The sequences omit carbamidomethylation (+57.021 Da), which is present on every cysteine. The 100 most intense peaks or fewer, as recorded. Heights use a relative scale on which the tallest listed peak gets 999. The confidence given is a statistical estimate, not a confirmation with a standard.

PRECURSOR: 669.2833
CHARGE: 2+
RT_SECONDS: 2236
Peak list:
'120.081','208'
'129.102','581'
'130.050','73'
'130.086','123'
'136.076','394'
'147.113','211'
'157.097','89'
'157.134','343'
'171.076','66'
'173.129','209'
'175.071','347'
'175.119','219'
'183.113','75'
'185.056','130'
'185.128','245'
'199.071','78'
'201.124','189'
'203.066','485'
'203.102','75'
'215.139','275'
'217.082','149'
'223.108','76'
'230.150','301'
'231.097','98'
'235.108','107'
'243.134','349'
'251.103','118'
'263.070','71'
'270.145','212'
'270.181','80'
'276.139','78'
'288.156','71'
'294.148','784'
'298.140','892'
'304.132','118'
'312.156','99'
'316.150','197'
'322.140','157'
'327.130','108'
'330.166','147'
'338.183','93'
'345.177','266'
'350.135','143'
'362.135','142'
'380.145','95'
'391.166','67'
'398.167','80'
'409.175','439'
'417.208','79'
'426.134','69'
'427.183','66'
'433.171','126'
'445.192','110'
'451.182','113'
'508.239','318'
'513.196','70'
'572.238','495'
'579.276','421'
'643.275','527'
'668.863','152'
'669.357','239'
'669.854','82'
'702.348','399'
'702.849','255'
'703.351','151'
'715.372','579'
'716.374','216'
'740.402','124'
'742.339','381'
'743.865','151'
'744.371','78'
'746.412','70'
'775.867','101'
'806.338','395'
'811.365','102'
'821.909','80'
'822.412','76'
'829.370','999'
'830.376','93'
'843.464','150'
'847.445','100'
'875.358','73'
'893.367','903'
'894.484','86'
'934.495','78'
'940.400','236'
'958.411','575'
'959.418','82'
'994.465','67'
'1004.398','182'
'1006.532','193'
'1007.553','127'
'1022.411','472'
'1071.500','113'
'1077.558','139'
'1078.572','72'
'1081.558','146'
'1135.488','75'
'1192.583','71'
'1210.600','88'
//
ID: N(+0.98)SLESYAYN(+0.98)M(+15.99)K
Posterior probability: 0.98
Other possibilities: none in contention
Chemical formula: C57H84N12O23S; Theoretical neutral mass: 1336.5493 Da; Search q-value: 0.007; Neutral mass: 1336.552 Da; Residues whose order the peaks leave open: N1-S2
Fragment matches:
147.113	y1
294.148	y2
409.175	y3
572.238	y4
643.275	y5
322.140	y5++
806.338	y6
893.367	y7
1022.411	y8
1135.488	y9
203.066	b2
316.150	b3
445.192	b4
129.102	y1-H2O
130.086	y1-NH3
230.150	y2-CH4SO
276.139	y2-H2O
345.177	y3-CH4SO
391.166	y3-H2O
508.239	y4-CH4SO
579.276	y5-CH4SO
742.339	y6-CH4SO
829.370	y7-CH4SO
875.358	y7-H2O
958.411	y8-CH4SO
1004.398	y8-H2O
1071.500	y9-CH4SO
185.056	b2-H2O
298.140	b3-H2O
427.183	b4-H2O
175.071	a2
288.156	a3
312.156	SLE-H2O internal
330.166	SLE internal
350.135	AYN(+0.98) internal
362.135	ESY-H2O internal
380.145	ESY internal
426.134	YN(+0.98)M(+15.99) internal
451.182	ESYA internal
513.196	YAYN(+0.98) internal
136.076	imm(Y)
830.376	y7-CH4SO isotope
959.418	y8-CH4SO isotope

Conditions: Proteins were cut into peptides with trypsin. Note that the instrument was Orbitrap Fusion Lumos.